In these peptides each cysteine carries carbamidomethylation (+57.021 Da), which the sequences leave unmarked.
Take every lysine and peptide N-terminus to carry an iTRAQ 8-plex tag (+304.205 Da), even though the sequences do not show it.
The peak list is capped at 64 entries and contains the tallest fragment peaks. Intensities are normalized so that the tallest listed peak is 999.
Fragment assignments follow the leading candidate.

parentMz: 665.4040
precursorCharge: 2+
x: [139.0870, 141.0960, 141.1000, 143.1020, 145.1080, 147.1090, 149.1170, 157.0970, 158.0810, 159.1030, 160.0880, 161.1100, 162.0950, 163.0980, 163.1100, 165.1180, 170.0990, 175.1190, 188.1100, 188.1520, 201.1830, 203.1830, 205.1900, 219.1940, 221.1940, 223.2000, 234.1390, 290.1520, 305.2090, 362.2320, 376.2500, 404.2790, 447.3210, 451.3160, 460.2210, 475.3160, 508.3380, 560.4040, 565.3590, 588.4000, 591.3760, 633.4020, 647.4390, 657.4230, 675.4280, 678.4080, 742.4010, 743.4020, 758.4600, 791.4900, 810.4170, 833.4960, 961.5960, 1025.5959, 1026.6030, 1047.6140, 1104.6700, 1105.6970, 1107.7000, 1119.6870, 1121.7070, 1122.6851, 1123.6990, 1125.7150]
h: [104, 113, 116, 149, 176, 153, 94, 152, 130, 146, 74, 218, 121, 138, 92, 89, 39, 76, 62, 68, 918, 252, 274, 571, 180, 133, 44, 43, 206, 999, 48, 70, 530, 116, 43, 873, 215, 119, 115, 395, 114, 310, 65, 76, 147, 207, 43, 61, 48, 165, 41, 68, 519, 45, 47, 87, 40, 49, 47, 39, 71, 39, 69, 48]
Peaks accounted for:
- 305.21: tag ion
- 362.23: b1
- 447.32: a2
- 451.32: y1
- 475.32: b2
- 508.34: y2
- 560.40: a3
- 588.40: b3
- 591.38: y3-CH4SO
- 633.40: p-CH4SO^2+
- 647.44: a4
- 657.42: b4-H2O
- 675.43: b4
- 678.41: y4-CH4SO
- 742.40: y4
- 791.49: y5-CH4SO
Peptide matches:
1. GIISM(+15.99)GK | almost certain
Mods: oxidation on M5 | Monoisotopic mass: 1328.7947 Da | Matched intensity: 42% | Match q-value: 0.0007 | Organism: Phaeodactylum tricornutum | Precursor neutral mass: 1328.793 Da | Order taken from the database: none

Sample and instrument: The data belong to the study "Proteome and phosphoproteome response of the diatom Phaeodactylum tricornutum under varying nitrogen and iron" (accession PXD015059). Sample: Phaeodactylum tricornutum. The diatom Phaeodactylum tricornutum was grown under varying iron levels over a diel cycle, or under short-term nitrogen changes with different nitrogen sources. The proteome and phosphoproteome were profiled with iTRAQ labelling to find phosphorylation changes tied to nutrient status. Recorded for this sample: material: cells. The digestion used trypsin. Source instrument: LTQ Orbitrap Velos.